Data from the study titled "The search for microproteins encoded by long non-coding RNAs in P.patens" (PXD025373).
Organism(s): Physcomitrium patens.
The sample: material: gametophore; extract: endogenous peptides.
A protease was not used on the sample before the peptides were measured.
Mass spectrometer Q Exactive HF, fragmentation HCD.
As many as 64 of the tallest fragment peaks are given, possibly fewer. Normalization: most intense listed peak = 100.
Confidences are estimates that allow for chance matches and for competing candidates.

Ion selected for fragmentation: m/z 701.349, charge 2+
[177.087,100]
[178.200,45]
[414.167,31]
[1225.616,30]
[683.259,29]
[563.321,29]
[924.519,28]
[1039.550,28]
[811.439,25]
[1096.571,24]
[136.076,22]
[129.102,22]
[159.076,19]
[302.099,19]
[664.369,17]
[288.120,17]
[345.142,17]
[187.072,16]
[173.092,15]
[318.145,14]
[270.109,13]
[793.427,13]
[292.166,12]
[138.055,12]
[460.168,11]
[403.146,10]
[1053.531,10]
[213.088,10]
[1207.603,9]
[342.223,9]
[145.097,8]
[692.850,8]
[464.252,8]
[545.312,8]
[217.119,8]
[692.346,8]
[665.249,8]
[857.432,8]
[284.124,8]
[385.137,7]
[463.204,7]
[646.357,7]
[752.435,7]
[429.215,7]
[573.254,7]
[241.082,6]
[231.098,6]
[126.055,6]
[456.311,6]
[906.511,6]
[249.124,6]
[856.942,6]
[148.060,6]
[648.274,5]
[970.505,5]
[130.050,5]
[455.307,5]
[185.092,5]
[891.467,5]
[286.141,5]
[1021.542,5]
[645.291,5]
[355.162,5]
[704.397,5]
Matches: {"ATYKVTFLDGETG": "99%"}
Formula: C63H96N14O22
Calculated mass: 1400.6824 Da
Explained intensity: 65%
Bonds covered: 9 of 12
Residues whose order the peaks leave open: A1-T2, Y3-K4, T12-G13
Ions assigned:
177.087,y2
173.092,b2
464.252,b4
563.321,b5
664.369,b6
811.439,b7
924.519,b8
1039.550,b9
1096.571,b10
1225.616,b11
159.076,y2-H2O
288.120,y3-H2O
345.142,y4-H2O
460.168,y5-H2O
573.254,y6-H2O
318.145,b3-H2O
545.312,b5-H2O
646.357,b6-H2O
793.427,b7-H2O
906.511,b8-H2O
1021.542,b9-H2O
1207.603,b11-H2O
145.097,a2
692.346,precursor-H2O(2+)
187.072,GE internal
213.088,ET-H2O internal
231.098,ET internal
249.124,TF internal
286.141,LDG internal
292.166,YK internal
302.099,DGE internal
403.146,DGET internal
136.076,imm. Y
692.850,precursor-H2O(2+) iso1